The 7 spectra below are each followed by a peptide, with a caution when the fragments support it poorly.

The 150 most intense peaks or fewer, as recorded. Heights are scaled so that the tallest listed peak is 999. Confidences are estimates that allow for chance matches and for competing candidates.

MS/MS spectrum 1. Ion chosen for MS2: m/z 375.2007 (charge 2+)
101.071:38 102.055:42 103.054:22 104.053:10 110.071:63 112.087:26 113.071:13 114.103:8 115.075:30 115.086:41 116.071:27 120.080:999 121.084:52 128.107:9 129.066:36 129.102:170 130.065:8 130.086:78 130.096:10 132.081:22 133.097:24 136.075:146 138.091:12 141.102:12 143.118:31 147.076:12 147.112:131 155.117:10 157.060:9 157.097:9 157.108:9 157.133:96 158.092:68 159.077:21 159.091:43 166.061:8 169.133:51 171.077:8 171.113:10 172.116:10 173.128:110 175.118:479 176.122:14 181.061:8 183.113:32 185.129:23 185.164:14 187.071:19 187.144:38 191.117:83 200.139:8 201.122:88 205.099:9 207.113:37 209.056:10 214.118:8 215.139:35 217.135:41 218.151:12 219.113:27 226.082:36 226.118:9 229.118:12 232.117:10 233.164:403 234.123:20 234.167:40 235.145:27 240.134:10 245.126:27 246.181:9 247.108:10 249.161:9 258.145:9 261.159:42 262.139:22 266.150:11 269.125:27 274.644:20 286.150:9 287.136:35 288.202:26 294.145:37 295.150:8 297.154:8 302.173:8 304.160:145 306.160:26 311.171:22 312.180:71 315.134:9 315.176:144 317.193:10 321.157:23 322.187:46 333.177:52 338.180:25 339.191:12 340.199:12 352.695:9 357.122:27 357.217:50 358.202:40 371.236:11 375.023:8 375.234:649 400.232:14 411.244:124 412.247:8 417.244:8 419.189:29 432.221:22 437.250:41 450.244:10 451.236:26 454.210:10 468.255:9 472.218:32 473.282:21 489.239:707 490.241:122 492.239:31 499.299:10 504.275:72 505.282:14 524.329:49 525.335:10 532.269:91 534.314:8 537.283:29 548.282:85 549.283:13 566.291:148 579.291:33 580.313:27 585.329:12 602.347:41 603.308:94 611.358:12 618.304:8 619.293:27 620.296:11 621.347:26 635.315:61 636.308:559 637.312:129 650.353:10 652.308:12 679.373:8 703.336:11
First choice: unidentified

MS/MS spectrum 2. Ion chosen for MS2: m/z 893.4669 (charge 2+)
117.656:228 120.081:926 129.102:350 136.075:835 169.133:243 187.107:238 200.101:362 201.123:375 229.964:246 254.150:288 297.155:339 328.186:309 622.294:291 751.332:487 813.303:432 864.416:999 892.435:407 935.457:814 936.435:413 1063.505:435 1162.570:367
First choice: no reliable match

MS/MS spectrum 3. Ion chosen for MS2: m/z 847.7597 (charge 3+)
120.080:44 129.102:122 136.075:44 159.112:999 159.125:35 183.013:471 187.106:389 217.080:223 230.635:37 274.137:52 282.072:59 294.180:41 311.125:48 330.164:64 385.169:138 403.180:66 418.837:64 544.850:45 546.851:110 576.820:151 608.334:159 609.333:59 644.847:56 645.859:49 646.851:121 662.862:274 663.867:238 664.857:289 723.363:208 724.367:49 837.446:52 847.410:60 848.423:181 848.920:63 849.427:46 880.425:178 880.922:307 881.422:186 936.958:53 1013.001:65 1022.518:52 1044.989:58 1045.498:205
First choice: unidentified

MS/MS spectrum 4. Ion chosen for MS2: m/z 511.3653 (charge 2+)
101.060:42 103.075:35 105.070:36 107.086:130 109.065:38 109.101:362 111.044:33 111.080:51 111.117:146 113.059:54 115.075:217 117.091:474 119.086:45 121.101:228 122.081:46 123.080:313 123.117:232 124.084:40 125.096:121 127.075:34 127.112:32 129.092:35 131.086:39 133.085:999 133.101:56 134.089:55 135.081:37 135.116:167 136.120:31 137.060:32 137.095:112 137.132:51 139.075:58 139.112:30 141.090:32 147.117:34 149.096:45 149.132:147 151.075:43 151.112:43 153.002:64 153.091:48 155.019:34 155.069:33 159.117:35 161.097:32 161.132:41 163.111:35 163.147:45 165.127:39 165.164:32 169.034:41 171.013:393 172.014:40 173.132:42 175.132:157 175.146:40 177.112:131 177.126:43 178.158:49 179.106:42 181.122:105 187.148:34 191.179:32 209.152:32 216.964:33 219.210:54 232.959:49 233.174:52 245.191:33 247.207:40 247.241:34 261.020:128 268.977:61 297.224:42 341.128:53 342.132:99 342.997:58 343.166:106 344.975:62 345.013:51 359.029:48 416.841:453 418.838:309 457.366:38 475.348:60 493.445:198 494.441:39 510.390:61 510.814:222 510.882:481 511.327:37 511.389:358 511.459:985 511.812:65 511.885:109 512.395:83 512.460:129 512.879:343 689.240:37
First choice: no confident match

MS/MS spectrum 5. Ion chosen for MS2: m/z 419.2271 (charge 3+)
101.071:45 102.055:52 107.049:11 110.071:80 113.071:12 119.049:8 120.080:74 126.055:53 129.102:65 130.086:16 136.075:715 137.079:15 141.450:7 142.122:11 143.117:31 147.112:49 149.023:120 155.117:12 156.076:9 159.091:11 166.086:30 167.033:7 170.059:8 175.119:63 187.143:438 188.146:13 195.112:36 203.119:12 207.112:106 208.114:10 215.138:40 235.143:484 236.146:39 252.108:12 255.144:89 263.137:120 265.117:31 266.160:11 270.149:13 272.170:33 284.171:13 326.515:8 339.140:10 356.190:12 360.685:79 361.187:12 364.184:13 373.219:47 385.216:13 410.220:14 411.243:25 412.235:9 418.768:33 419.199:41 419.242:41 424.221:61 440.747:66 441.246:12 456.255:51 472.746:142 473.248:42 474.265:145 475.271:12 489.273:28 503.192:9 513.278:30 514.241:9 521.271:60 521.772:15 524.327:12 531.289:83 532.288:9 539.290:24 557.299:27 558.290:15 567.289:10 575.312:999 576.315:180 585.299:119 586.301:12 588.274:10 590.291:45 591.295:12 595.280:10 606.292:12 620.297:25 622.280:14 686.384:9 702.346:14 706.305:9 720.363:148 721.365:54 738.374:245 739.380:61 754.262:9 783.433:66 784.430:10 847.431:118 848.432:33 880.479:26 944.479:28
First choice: unknown

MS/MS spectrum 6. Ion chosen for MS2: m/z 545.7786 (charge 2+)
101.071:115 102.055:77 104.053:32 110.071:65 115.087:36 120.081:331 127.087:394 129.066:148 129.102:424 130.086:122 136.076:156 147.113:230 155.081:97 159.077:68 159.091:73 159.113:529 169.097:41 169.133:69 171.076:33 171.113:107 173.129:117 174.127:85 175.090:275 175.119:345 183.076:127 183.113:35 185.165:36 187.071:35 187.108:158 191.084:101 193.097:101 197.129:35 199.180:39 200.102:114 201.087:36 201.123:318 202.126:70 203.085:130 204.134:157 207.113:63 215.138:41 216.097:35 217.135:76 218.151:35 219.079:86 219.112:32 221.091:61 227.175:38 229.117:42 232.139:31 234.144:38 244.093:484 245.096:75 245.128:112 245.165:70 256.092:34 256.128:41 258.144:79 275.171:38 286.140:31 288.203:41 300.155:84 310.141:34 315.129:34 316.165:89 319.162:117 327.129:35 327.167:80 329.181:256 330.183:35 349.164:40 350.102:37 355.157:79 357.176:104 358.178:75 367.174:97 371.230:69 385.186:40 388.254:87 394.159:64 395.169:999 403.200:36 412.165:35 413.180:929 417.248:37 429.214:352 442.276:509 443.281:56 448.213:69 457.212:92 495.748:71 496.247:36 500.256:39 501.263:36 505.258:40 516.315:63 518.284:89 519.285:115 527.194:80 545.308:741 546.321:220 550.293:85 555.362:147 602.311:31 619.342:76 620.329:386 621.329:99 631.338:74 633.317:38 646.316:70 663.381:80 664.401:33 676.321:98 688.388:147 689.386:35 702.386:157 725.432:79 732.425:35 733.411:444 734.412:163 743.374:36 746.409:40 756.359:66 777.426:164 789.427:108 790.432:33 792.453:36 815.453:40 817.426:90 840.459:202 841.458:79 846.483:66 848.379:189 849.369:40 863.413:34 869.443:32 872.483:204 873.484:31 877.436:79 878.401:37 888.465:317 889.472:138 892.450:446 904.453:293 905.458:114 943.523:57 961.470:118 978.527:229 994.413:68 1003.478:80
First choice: M(+15.99)AGLADVEIR - 0.90
Protein's organism: Vibrio cholerae | Stretches of unproven order: none
Marked peaks: imm(E) 102.055; imm(M) 104.053; b2-CH4SO 155.081; y1 175.119; a2 191.084; b2 219.079; y2 288.203; y3 417.248; y4 516.315; y5 631.338; y6 702.386; y7 815.453; y8 872.483; y8 iso1 873.484; y9 943.523

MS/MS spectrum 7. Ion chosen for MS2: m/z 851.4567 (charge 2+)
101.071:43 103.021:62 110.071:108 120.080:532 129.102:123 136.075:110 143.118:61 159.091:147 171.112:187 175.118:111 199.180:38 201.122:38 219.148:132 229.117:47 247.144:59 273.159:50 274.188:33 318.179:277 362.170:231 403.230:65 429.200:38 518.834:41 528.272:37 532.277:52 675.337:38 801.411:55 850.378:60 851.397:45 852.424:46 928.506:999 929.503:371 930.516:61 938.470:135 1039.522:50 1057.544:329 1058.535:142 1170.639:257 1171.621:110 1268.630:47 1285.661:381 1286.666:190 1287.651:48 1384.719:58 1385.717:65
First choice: no confident match

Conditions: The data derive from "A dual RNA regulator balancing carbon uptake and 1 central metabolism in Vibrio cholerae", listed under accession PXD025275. Organism: Vibrio cholerae O1 biovar El Tor str. N16961. Recorded for this sample: material: cell lysate immunoprecipitate; genotype: wild type with empty vector control; treatment: anti-FLAG pull-down; medium: LB; time: mid-log phase. Digested with trypsin. The instrument in this experiment was Q Exactive Plus; ions were fragmented by HCD.